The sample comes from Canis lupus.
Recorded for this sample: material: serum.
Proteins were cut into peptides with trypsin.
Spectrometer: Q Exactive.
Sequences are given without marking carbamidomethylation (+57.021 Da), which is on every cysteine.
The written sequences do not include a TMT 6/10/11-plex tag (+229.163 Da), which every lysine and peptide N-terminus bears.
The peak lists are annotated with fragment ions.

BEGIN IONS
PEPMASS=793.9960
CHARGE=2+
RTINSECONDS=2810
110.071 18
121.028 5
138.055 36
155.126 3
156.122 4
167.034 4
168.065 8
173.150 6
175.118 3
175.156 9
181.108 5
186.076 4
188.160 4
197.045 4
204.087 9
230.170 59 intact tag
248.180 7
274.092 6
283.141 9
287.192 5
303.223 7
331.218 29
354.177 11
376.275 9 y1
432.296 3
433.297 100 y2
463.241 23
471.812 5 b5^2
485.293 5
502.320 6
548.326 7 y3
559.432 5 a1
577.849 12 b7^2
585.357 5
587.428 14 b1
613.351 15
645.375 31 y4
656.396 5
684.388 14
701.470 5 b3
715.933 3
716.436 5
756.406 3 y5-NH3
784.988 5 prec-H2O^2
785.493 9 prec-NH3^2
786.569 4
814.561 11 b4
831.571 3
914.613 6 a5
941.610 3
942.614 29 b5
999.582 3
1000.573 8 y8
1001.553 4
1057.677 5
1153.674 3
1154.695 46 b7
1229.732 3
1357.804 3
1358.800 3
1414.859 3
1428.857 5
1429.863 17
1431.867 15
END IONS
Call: KGGLQPN[Deamidated]GK
ID confidence: secure, 99%
Other contenders: none found
Theoretical neutral mass: 1585.9760 Da
Explained intensity: 51%
Bonds covered: 7 of 8
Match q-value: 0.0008
Residues the ladder does not order: none